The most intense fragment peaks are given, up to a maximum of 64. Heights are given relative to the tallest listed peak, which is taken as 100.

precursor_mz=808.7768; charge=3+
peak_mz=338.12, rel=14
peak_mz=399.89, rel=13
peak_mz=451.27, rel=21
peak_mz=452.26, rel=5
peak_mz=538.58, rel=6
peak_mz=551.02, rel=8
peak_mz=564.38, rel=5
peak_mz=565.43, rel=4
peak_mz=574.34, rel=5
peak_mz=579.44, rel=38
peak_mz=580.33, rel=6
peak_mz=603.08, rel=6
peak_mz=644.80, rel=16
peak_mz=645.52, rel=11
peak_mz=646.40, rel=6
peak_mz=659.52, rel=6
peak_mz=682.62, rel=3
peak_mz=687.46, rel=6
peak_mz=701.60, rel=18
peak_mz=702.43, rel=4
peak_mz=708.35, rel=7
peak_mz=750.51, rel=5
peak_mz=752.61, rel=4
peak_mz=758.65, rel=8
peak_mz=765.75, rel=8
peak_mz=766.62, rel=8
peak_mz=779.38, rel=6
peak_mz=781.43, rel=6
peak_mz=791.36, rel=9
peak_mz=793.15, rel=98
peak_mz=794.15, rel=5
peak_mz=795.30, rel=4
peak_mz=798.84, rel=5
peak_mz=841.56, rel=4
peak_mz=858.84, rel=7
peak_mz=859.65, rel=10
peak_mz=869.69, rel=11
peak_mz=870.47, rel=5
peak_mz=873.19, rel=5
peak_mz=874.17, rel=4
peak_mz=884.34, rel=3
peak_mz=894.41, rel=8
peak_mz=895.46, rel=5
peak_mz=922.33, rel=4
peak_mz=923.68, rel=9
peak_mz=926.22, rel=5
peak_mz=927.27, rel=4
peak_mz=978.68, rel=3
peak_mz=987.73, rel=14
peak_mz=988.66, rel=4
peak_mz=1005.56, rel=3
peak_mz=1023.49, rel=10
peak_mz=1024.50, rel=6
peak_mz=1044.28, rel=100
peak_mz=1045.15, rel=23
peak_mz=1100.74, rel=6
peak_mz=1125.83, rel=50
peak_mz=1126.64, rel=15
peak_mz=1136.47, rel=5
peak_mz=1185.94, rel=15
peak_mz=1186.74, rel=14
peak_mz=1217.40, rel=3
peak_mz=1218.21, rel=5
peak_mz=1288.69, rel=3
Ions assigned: y2 = 338.12 | y3 = 451.27 | y5 = 708.35 | y6 = 779.38 | y7 = 894.41 | y8 = 1023.49 | y9 = 1136.47 | y15++ = 869.69 | y16++ = 926.22 | b3 = 574.34 | b4 = 687.46 | b5 = 758.65 | b6 = 859.65 | b8 = 1100.74 | b10 = 1288.69 | b10++ = 644.80 | b11++ = 701.60 | b12++ = 765.75 | b15++ = 923.68 | b17++ = 1044.28 | b18++ = 1125.83 | y8-H2O = 1005.56 | b6-H2O = 841.56 | y4 or b9++ = 579.44 | b7 or b16++ = 987.73 | y3 isotope = 452.26 | y7 isotope = 895.46 | y8 isotope = 1024.50
First choice: (+304.21)-VAVLATQLGMLEDAEQLYR (very strong, 99%)
Modified residues: a TMTpro tag on the N-terminus
Elemental formula: C101[13C]7H179N25[15N]2O33S
Mass error: +1.3 ppm
Share of listed intensity explained: 54%
Backbone bonds with an ion: 14 of 18
From protein: Intraflagellar transport protein 140 homolog (IFT140, Q96RY7)
Position in protein: 849-867
Taxon: Homo sapiens
Order not shown by the fragments: V1-V3, Q7-L8, G9-M10

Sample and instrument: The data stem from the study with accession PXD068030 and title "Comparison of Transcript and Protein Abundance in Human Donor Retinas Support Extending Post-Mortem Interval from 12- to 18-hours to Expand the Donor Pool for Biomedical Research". Organism: Homo sapiens. Sample conditions: material: retina (macular punch inferior to fovea); mixed in multiplex: post-mortem interval 12 h and 18 h, 7 donors; fraction: high pH fraction 30% acetonitrile. Digested with trypsin. The spectra come from Orbitrap Eclipse, and fragmentation was by CID. Low-resolution MS/MS; allow 0.5 m/z on fragment masses.